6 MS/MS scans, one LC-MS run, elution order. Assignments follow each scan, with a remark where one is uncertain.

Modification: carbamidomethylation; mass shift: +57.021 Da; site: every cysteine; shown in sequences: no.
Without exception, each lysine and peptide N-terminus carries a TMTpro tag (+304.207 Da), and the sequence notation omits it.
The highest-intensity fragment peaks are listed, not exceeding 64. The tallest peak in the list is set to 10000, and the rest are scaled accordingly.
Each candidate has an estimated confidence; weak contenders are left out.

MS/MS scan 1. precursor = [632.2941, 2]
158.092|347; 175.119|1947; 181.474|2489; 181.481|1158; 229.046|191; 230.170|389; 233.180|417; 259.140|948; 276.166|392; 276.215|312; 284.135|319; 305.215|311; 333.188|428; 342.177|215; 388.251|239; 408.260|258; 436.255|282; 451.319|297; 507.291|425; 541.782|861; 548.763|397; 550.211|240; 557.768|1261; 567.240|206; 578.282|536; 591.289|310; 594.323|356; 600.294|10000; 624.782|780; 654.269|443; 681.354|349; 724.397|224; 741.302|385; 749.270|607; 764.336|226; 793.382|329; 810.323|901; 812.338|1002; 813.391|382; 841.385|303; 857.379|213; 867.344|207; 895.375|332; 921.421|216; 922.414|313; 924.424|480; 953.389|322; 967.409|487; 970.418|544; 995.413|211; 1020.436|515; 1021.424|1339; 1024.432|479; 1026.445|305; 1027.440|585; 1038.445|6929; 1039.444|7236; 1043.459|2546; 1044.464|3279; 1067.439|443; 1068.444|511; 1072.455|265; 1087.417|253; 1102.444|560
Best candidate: M(ox)ASSCMTR
ID confidence: favoured
Alternatives: MASSCM(ox)TR (outside chance)
The fragments leave the site open.
Peak assignments for the first candidate:
158.092,y1-17
175.119,y1
259.140,y2-17
276.166,y2
305.215,cleaved tag
550.211,y4-17
567.240,y4
600.294,parent-64^2+
654.269,y5
741.302,y6
793.382,b5-64
812.338,y7
857.379,b5
924.424,b6-64
970.418,b6-18

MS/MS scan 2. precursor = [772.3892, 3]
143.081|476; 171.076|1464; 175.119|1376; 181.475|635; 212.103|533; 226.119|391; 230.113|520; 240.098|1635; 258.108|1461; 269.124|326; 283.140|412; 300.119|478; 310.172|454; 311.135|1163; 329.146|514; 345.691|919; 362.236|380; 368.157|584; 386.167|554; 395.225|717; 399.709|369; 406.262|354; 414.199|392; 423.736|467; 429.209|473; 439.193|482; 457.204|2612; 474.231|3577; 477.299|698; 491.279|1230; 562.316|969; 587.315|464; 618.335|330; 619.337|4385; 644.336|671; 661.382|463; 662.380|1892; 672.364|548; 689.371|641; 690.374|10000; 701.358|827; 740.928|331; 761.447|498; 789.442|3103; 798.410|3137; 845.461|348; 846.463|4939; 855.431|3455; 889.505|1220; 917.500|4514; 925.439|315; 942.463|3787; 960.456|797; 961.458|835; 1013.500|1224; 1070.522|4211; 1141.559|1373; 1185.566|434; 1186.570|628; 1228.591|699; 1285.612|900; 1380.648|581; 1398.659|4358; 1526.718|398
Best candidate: GEAGAVGAP(ox)GSAGASGPGGLP(ox)GER
ID confidence: favoured
Alternatives: nothing close
Peak assignments:
143.081,int. P(ox)G-28
171.076,int. P(ox)G
175.119,y1
212.103,int. GPG
240.098,int. EAG-18
258.108,int. EAG
269.124,int. GPGG
300.119,int. P(ox)GE
329.146,int. EAGA
362.236,b1
386.167,int. P(ox)GSAG
399.709,y8^2+
457.204,y4-17
474.231,y4
491.279,b2
562.316,b3
587.315,y5
619.337,b4
644.336,y6
662.380,a5
672.364,b5-18
690.374,b5
701.358,y7
761.447,a6
789.442,b6
798.410,y8
846.463,b7
855.431,y9
889.505,a8
917.500,b8
925.439,y10-17
942.463,y10
1013.500,y11
1070.522,y12
1141.559,y13
1228.591,y14
1285.612,y15
1380.648,y16-18
1398.659,y16
1526.718,y18

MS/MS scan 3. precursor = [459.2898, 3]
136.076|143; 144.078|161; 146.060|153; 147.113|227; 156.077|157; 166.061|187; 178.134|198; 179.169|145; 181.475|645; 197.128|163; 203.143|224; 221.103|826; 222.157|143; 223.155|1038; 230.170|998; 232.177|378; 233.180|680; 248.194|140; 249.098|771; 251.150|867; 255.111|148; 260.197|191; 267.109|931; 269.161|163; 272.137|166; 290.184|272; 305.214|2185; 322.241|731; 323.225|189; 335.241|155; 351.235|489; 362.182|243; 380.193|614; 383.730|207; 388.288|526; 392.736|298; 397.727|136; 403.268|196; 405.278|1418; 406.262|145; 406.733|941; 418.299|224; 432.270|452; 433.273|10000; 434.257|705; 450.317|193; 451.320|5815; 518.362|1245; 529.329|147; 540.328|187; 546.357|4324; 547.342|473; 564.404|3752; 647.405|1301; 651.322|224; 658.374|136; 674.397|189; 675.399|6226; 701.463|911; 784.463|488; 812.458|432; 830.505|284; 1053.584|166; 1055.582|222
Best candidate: AGLEHLK
ID confidence: probable
Alternatives: nothing close
Peak assignments:
223.155,int. HL-28
249.098,int. EH-18
251.150,int. HL
267.109,int. EH
305.214,cleaved tag
351.235,y3^2+
362.182,int. LEH-18
380.193,int. LEH
397.727,b5-18^2+
405.278,a2
406.733,b5^2+
433.273,b2
451.320,y1
518.362,a3
546.357,b3
564.404,y2
647.405,a4
675.399,b4
701.463,y3
784.463,a5
812.458,b5
830.505,y4

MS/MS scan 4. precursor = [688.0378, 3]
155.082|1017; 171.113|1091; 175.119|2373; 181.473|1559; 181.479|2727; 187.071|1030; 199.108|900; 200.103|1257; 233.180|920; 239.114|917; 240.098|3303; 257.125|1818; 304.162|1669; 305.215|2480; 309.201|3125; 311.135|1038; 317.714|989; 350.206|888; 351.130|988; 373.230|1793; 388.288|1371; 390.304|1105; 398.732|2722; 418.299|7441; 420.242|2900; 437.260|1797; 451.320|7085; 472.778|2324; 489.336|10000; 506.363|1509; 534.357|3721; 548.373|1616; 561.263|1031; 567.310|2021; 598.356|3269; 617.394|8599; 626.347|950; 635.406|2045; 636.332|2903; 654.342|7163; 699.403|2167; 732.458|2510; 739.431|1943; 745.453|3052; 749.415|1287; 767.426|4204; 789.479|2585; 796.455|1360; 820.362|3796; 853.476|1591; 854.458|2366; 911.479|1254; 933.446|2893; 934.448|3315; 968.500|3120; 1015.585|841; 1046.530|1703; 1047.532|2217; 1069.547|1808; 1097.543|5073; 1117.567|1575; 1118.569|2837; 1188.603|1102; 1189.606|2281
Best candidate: LAQQQAALLMQQEER picked at isotope +1
ID confidence: probable
Alternatives: nothing close
Peak assignments:
175.119,y1
304.162,y2
305.215,cleaved tag
390.304,a1
418.299,b1
489.336,b2
561.263,y4
617.394,b3
745.453,b4
820.362,y6
933.446,y7
934.448,y7 M+1
1015.585,b7
1046.530,y8
1047.532,y8 M+1
1117.567,y9
1118.569,y9 M+1
1188.603,y10
1189.606,y10 M+1

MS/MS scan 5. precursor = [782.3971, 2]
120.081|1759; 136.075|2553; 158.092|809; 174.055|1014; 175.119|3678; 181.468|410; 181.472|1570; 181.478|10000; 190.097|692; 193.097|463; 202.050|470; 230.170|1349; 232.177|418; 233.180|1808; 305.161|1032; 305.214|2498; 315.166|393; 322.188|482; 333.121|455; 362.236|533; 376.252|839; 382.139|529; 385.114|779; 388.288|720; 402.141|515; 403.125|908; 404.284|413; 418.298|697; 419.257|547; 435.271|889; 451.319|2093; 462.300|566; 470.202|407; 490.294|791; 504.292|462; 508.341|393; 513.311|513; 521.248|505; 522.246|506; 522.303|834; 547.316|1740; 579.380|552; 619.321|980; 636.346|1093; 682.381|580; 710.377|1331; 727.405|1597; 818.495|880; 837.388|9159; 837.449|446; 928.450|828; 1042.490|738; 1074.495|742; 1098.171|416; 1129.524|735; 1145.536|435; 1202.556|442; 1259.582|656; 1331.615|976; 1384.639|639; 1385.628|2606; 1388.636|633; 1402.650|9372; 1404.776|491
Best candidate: GGAGYW(diox)NSLFR
ID confidence: probable
Alternatives: nothing close
Peak assignments:
120.081,imm(F)
136.075,imm(Y)
158.092,y1-17
175.119,y1
305.161,y2-17
305.214,cleaved tag
315.166,int. NSL
322.188,y2
362.236,b1
419.257,b2
435.271,y3
462.300,a3
490.294,b3
504.292,y4-18
522.303,y4
547.316,b4
619.321,y5-17
636.346,y5
682.381,a5
710.377,b5
837.388,y6-17
928.450,b6
1042.490,b7
1074.495,y8
1129.524,b8
1145.536,y9
1202.556,y10

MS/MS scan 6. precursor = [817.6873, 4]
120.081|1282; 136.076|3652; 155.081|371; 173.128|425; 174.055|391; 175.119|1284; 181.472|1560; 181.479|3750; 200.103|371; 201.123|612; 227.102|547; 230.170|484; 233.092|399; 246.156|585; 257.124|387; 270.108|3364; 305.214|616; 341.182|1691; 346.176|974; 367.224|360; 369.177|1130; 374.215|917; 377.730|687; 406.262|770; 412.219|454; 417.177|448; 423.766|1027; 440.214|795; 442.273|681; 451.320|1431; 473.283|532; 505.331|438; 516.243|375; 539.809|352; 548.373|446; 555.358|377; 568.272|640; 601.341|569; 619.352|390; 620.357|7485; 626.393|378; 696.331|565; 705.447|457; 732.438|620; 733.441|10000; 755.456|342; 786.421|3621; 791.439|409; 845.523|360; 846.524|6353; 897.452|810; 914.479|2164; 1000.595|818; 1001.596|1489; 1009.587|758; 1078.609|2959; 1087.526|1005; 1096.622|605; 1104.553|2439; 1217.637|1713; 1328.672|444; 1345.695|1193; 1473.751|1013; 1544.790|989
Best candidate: TVDLLYSIFPGDVAQQ(deam)LWQGQQVQAR picked at isotope +2
ID confidence: uncertain
Alternatives: TVDLLYSIFPGDVAQ(deam)QLWQGQQVQAR picked at isotope +2 (outside chance); TVDLLYSIFPGDVAQQLWQGQQVQAR picked at isotope +3 (outside chance)
A deamidated peptide is hard to tell from a heavier isotope of the unmodified one.
Peak assignments for the first candidate:
120.081,imm(F)
136.076,imm(Y)
155.081,int. PG
173.128,int. SI-28
175.119,y1
200.103,int. AQ
201.123,int. SI
246.156,y2
257.124,int. QQ
270.108,int. PGD
305.214,cleaved tag
369.177,int. PGDV
374.215,y3
406.262,b1
417.177,int. FPGD
440.214,int. PGDVA
473.283,y4
505.331,b2
568.272,int. PGDVAQ
601.341,y5
620.357,b3
705.447,a4
733.441,b4
786.421,y7
846.524,b5
897.452,y8-17
914.479,y8
1009.587,b6
1078.609,b7-18
1096.622,b7

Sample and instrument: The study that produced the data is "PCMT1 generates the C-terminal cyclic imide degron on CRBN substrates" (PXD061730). The study covers Homo sapiens and Mus musculus. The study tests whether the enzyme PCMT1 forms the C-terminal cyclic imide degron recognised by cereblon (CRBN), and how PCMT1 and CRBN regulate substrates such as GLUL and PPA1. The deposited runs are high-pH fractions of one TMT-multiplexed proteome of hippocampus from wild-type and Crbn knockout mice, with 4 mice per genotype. Cleaved with trypsin. Spectra were acquired by HCD fragmentation; the instrument was Orbitrap Eclipse.